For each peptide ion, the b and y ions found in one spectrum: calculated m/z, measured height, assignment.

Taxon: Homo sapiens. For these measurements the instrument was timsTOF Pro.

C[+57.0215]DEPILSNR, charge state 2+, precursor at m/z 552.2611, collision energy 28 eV
* 276.065 / 27.17 = b2
* 289.162 / 40.58 = y2
* 376.194 / 11.23 = y3
* 405.107 / 25.73 = b3
* 489.278 / 38.40 = y4
* 502.160 / 47.83 = b4
* 602.362 / 26.44 = y5
* 615.244 / 28.27 = b5
* 699.415 / 100.00 = y6
* 828.457 / 25.00 = y7
* 929.403 / 29.71 = b8
* 943.484 / 3.99 = y8

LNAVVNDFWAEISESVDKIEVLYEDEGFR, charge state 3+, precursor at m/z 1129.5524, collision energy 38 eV
* 228.134 / 25.61 = b2
* 299.171 / 52.78 = b3
* 398.240 / 40.41 = b4
* 497.308 / 39.21 = b5
* 611.351 / 35.21 = b6
* 623.278 / 36.01 = y5
* 726.378 / 43.19 = b7
* 752.321 / 32.79 = y6
* 856.430 / 8.80 = y14(2+)
* 873.446 / 17.60 = b8
* 899.947 / 26.39 = y15(2+)
* 915.384 / 30.40 = y7
* 1007.984 / 27.20 = y17(2+)
* 1028.468 / 21.20 = y8
* 1064.526 / 29.20 = y18(2+)
* 1066.039 / 25.20 = b19(2+)
* 1127.537 / 26.00 = y9
* 1130.560 / 100.00 = b20(2+)
* 1130.563 / 35.21 = b10
* 1164.566 / 19.60 = y20(2+)
* 1236.636 / 22.80 = b22(2+)
* 1257.605 / 36.01 = y21(2+)
* 1331.140 / 15.20 = y22(2+)
* 1369.663 / 30.40 = y11
* 1495.209 / 10.80 = y25(2+)

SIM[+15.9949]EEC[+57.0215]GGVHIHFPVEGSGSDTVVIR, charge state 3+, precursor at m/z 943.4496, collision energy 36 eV
* 495.764 / 71.68 = y10(2+)
* 606.244 / 100.00 = b5
* 731.880 / 75.00 = y14(2+)
* 805.858 / 15.83 = b14(2+)
* 846.468 / 70.02 = y8
* 855.392 / 79.98 = b15(2+)
* 856.952 / 55.81 = y16(2+)
* 933.500 / 42.50 = y9
* 979.386 / 72.51 = b9
* 990.521 / 15.00 = y10
* 1119.564 / 28.34 = y11

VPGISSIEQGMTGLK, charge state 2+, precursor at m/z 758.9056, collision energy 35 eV
* 254.150 / 63.13 = b3
* 317.218 / 89.36 = y3
* 367.234 / 58.89 = b4
* 418.266 / 49.63 = y4
* 454.266 / 31.91 = b5
* 541.298 / 100.00 = b6
* 606.328 / 19.15 = y6
* 654.382 / 69.48 = b7
* 734.387 / 24.11 = y7
* 783.425 / 22.69 = b8
* 863.429 / 38.31 = y8
* 911.483 / 36.18 = b9
* 976.513 / 24.11 = y9
* 1063.545 / 31.91 = y10
* 1150.577 / 17.02 = y11
* 1320.683 / 14.89 = y13

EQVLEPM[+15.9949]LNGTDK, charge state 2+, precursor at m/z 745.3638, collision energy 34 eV
* 420.209 / 25.63 = y4
* 599.304 / 94.87 = b5
* 647.336 / 97.41 = y6
* 891.424 / 94.87 = y8
* 1020.467 / 100.00 = y9
* 1070.519 / 97.41 = b9
* 1133.551 / 69.24 = y10

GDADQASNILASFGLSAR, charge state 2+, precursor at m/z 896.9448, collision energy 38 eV
* 244.093 / 11.92 = b3
* 246.156 / 16.22 = y2
* 333.188 / 24.91 = y3
* 359.120 / 12.72 = b4
* 446.272 / 8.42 = y4
* 487.178 / 23.57 = b5
* 503.294 / 37.72 = y5
* 558.215 / 49.56 = b6
* 645.247 / 10.75 = b7
* 650.362 / 30.91 = y6
* 737.394 / 9.41 = y7
* 759.290 / 14.33 = b8
* 808.431 / 100.00 = y8
* 872.374 / 35.57 = b9
* 921.515 / 44.90 = y9
* 985.458 / 6.54 = b10
* 1034.599 / 13.79 = y10
* 1056.496 / 9.14 = b11
* 1143.528 / 5.91 = b12
* 1148.642 / 6.72 = y11
* 1235.674 / 9.41 = y12
* 1290.596 / 5.29 = b13
* 1306.711 / 7.08 = y13
* 1347.618 / 5.29 = b14
* 1434.770 / 1.70 = y14
* 1460.702 / 1.79 = b15
* 1620.834 / 5.38 = y16

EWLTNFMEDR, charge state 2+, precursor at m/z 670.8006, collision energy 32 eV
* 290.146 / 17.52 = y2
* 316.129 / 43.38 = b2
* 419.188 / 21.39 = y3
* 429.213 / 28.71 = b3
* 530.261 / 12.22 = b4
* 550.229 / 29.93 = y4
* 644.304 / 15.88 = b5
* 697.297 / 25.05 = y5
* 791.372 / 6.52 = b6
* 811.340 / 20.17 = y6
* 912.388 / 100.00 = y7
* 1025.472 / 48.27 = y8

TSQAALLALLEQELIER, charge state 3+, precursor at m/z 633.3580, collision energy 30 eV
* 304.162 / 72.27 = y2
* 388.183 / 54.88 = b4
* 394.219 / 54.35 = y6(2+)
* 417.246 / 35.86 = y3
* 459.220 / 29.88 = b5
* 515.282 / 70.12 = y8(2+)
* 530.330 / 42.94 = y4
* 571.824 / 48.36 = y9(2+)
* 572.304 / 50.54 = b6
* 659.372 / 72.27 = y5
* 685.388 / 67.38 = b7
* 756.425 / 100.00 = b8
* 787.431 / 30.98 = y6
* 869.509 / 32.06 = b9
* 916.473 / 57.08 = y7
* 1029.557 / 53.27 = y8
* 1142.642 / 19.57 = y9

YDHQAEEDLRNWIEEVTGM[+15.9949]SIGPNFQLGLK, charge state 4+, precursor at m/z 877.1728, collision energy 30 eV
* 317.218 / 70.41 = y3
* 458.766 / 35.21 = y8(2+)
* 487.277 / 69.38 = y9(2+)
* 558.361 / 9.69 = y5
* 587.335 / 35.21 = y11(2+)
* 689.363 / 28.05 = y13(2+)
* 739.887 / 31.13 = y14(2+)
* 779.339 / 100.00 = b12(2+)
* 916.525 / 83.69 = y8
* 973.547 / 41.85 = y9
* 1014.458 / 48.97 = b16(2+)
* 1064.982 / 58.15 = b17(2+)
* 1210.527 / 45.92 = b20(2+)
* 1267.069 / 47.46 = b21(2+)
* 1295.579 / 35.21 = b22(2+)

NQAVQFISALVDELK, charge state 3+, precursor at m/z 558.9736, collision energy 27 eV
* 314.146 / 53.32 = b3
* 504.266 / 100.00 = y4
* 541.273 / 36.18 = b5
* 603.335 / 82.86 = y5
* 688.341 / 50.49 = b6
* 716.419 / 47.61 = y6
* 787.456 / 87.60 = y7
* 874.488 / 41.89 = y8
* 987.572 / 20.95 = y9

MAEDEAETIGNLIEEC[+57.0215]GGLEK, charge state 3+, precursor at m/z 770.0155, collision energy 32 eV
* 276.155 / 100.00 = y2
* 332.127 / 64.89 = b3
* 446.261 / 44.65 = y4
* 447.154 / 44.04 = b4
* 503.282 / 38.09 = y5
* 517.745 / 98.83 = y9(2+)
* 647.234 / 35.11 = b6
* 663.313 / 44.65 = y6
* 766.885 / 63.09 = y14(2+)
* 776.277 / 5.36 = b7
* 792.356 / 41.06 = y7
* 877.324 / 57.13 = b8
* 921.398 / 51.17 = y8
* 990.408 / 29.17 = b9
* 1034.482 / 78.56 = y9
* 1047.430 / 31.54 = b10
* 1147.566 / 35.11 = y10
* 1161.473 / 52.39 = b11
* 1274.557 / 47.61 = b12
* 1387.641 / 15.48 = b13
* 1431.715 / 29.17 = y13

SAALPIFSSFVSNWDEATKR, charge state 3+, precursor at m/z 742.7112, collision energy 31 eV
* 230.114 / 100.00 = b3
* 343.198 / 23.78 = b4
* 440.250 / 36.82 = b5
* 604.341 / 19.87 = y5
* 700.403 / 13.02 = b7
* 719.368 / 25.07 = y6
* 720.349 / 28.98 = y12(2+)
* 763.865 / 26.71 = y13(2+)
* 837.400 / 51.12 = y14(2+)
* 905.448 / 4.24 = y7
* 942.468 / 98.68 = y16(2+)
* 1019.490 / 21.83 = y8
* 1021.535 / 38.11 = b10
* 1034.529 / 48.85 = y18(2+)
* 1106.522 / 24.11 = y9
* 1205.591 / 19.54 = y10
* 1207.636 / 19.21 = b12

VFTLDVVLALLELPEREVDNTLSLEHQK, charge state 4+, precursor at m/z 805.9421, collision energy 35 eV
* 247.144 / 75.34 = b2
* 348.192 / 78.66 = b3
* 412.230 / 62.65 = y3
* 541.273 / 83.35 = y4
* 576.303 / 58.64 = b5
* 741.389 / 58.64 = y6
* 774.440 / 49.34 = b7
* 854.473 / 26.66 = y7
* 897.953 / 100.00 = y15(2+)
* 954.495 / 58.01 = y16(2+)
* 958.561 / 32.67 = b9
* 1019.016 / 67.33 = y17(2+)
* 1071.645 / 41.33 = b10
* 1075.558 / 54.69 = y18(2+)
* 1132.100 / 62.65 = y19(2+)
* 1167.619 / 73.34 = y20(2+)
* 1224.161 / 53.32 = y21(2+)